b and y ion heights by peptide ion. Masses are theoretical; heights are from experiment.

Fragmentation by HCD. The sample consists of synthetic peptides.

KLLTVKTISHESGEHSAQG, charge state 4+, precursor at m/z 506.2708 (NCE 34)
204.0979=100% = y2
242.1863=33% = b2
275.1350=17% = y3
355.2704=25% = b3
374.5729=25% = b10+++
417.5871=17% = b11+++
456.3181=25% = b4
508.6191=17% = b14+++
554.3054=92% = b15+++
555.3865=42% = b5
561.3557=42% = b10++
583.3161=67% = b16+++
594.2990=17% = y17+++
606.9951=42% = b17+++
631.9937=17% = y18+++
670.2973=33% = y13++
683.4814=8% = b6
734.3448=17% = y14++
762.4250=75% = b14++
772.3220=33% = y8

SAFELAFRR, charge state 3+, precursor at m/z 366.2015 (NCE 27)
159.0764=10% = b2
175.1190=7% = y1
275.1664=2% = y4++
331.7085=19% = y5++
396.2298=22% = y6++
469.7640=100% = y7++
478.2885=1% = y3
505.2825=19% = y8++
549.3256=2% = y4
662.4097=2% = y5

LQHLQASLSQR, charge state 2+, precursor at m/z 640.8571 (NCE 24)
175.1190=1% = y1
242.1499=9% = b2
379.2088=20% = b3
390.2096=4% = y3
492.2929=11% = b4
503.2936=4% = y4
520.2858=100% = y9++
584.3151=8% = y10++
590.3256=8% = y5
620.3515=8% = b5
661.3628=14% = y6
691.3886=5% = b6
778.4206=2% = b7
789.4213=29% = y7
891.5047=3% = b8
902.5054=22% = y8
978.5367=2% = b9
1039.5643=22% = y9

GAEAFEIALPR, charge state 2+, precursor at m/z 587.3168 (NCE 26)
129.0659=32% = b2
175.1190=4% = y1
258.1085=40% = b3
272.1717=52% = y2
329.1456=33% = b4
385.2558=44% = y3
423.2476=4% = y7++
456.2929=63% = y4
476.2140=17% = b5
523.2875=3% = y9++
569.3770=57% = y5
605.2566=12% = b6
698.4196=87% = y6
718.3406=9% = b7
789.3777=13% = b8
845.4880=100% = y7
902.4618=7% = b9
916.5251=52% = y8
1045.5676=8% = y9

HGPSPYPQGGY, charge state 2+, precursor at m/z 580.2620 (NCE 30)
182.0812=45% = y1
195.0876=3% = b2
238.6162=2% = b5++
239.1026=21% = y2
296.1241=12% = y3
368.6743=2% = b7++
379.1725=12% = b4
424.1827=5% = y4
432.7036=2% = b8++
461.2143=9% = b9++
476.2252=3% = b5
489.7250=2% = b10++
521.2354=54% = y5
639.2885=100% = b6
736.3413=4% = b7
781.3515=2% = y7
864.3999=33% = b8
921.4213=11% = b9
978.4428=14% = b10

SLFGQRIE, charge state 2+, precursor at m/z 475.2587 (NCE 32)
148.0604=3% = y1
201.1234=19% = b2
375.2007=7% = y6++
417.2456=5% = y3
545.3042=10% = y4
602.3256=68% = y5
689.3729=2% = b6
749.3940=100% = y6
862.4781=1% = y7

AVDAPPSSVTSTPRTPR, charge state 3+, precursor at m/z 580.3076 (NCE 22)
171.1128=18% = b2
286.1397=20% = b3
357.1768=17% = b4
454.2296=2% = b5
643.3466=13% = y12++
691.8730=100% = y13++
727.3915=14% = y14++
784.9050=62% = y15++

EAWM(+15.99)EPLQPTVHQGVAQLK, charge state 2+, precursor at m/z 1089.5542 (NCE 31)
147.1128=2% = y1
201.0870=4% = b2
260.1969=13% = y2
387.1663=24% = b3
388.2554=8% = y3
459.2926=22% = y4
534.2017=23% = b4
615.3824=16% = y6
663.2443=24% = b5
743.4410=15% = y7
758.4357=14% = y14++
873.3811=8% = b7
880.4999=32% = y8
979.5684=3% = y9
1001.4397=12% = b8
1080.6160=4% = y10
1177.6688=100% = y11
1305.7274=7% = y12
1515.8641=33% = y14
1644.9067=6% = y15

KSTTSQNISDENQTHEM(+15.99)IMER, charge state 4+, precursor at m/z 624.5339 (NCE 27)
175.1190=1% = y1
317.1638=1% = b6++
374.1852=9% = b7++
418.2296=3% = b4
430.7273=3% = b8++
474.2433=3% = b9++
505.2617=3% = b5
531.7390=2% = y8++
545.8961=2% = y13+++
595.7682=1% = y9++
633.3203=10% = b6
652.7897=8% = y10++
653.2995=5% = b12++
695.3215=3% = y5
717.3110=11% = y11++
747.3632=38% = b7
774.8245=27% = y12++
818.3405=100% = y13++
824.3641=3% = y6
860.4472=3% = b8
874.8826=8% = y14++
931.9040=5% = y15++
961.4230=3% = y7
1062.4707=3% = y8

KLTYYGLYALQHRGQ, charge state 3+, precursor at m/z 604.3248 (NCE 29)
147.0764=2% = y1
204.0979=2% = y2
242.1863=11% = b2
249.1326=6% = y4++
313.1619=5% = y5++
343.2340=3% = b3
360.1990=14% = y3
363.6947=1% = b6++
369.7039=12% = y6++
405.2225=12% = y7++
486.7541=13% = y8++
497.2579=42% = y4
501.7684=3% = b8++
506.2973=3% = b4
537.2869=4% = b9++
543.2961=3% = y9++
571.8069=17% = y10++
625.3165=47% = y5
653.3386=30% = y11++
669.3607=2% = b5
726.3821=13% = b6
734.8702=24% = y12++
738.4006=33% = y6
785.3940=100% = y13++
804.4383=3% = b13++
809.4377=30% = y7
839.4662=29% = b7
841.9361=54% = y14++
972.5010=19% = y8
1002.5295=13% = b8
1073.5667=18% = b9
1085.5851=2% = y9
1142.6066=11% = y10
1186.6506=5% = b10
1305.6698=4% = y11
1314.7092=2% = b11

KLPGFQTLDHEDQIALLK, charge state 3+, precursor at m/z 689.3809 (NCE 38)
147.1128=100% = y1
242.1863=47% = b2
260.1969=90% = y2
373.2809=37% = y3
444.3181=42% = y4
533.7982=11% = y9++
557.4021=11% = y5
591.3117=5% = y10++
685.4607=16% = y6
698.3776=11% = y12++
755.3702=11% = b13++
800.4876=16% = y7
835.9410=5% = y14++
864.4518=11% = y15++
912.9781=16% = y16++
929.5302=16% = y8
1066.5891=21% = y9
1181.6161=11% = y10
1294.7002=5% = y11
1381.6747=16% = b12
1395.7478=11% = y12

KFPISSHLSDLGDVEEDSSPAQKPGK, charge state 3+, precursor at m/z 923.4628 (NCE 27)
276.1707=36% = b2
301.1870=73% = y3
429.2820=27% = y4
507.7644=9% = y10++
556.7904=9% = b10++
636.8069=18% = y12++
686.3412=18% = y13++
699.3566=45% = b13++
725.4304=73% = y7
748.8908=36% = b14++
812.4625=18% = y8
813.4121=27% = b15++
828.9074=18% = y16++
877.9334=27% = b16++
899.4945=27% = y9
929.9369=18% = y18++
935.4469=27% = b17++
978.9629=18% = b18++
986.4789=9% = y19++
1014.5214=27% = y10
1022.4789=18% = b19++
1098.5244=27% = y21++
1106.5238=9% = b21++
1142.0404=18% = y22++
1143.5641=27% = y11
1170.5531=18% = b22++
1234.6006=18% = b23++
1247.1088=100% = y24++
1272.6067=36% = y12
1320.6431=9% = y25++
1397.7059=9% = b13

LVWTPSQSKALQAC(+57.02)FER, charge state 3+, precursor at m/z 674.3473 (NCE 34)
175.1190=20% = y1
213.1598=20% = b2
226.1186=4% = y3++
304.1616=3% = y2
451.2299=6% = y3
500.2867=5% = b4
561.7899=7% = y9++
605.3058=6% = y10++
611.2606=11% = y4
669.3351=9% = y11++
682.2977=25% = y5
712.8512=20% = y12++
761.3776=100% = y13++
810.3563=26% = y6
811.9014=33% = y14++
904.9410=18% = y15++
923.4404=27% = y7
954.4753=5% = y16++
994.4775=51% = y8
1122.5724=13% = y9
1209.6045=22% = y10
1337.6631=4% = y11
1424.6951=7% = y12
1521.7478=11% = y13